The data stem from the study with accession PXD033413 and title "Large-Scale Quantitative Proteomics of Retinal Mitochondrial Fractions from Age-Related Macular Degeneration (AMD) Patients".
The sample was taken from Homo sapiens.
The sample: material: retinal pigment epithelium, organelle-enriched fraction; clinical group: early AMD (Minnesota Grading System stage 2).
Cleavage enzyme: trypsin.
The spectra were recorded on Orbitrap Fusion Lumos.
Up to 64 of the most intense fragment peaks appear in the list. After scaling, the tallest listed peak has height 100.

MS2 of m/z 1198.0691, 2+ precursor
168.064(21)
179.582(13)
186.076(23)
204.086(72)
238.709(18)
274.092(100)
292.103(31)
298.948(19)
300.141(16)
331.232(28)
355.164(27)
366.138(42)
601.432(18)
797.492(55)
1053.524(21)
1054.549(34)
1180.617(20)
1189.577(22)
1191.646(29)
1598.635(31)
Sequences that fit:
* SDSPAADSDASSLHEQPQQIAIK, probability 0.60
Matched peaks: 331.232: y3, 797.492: y7, 1053.524: y20++, 1189.577: p-NH3++, 1191.646: y10, 1598.635: b16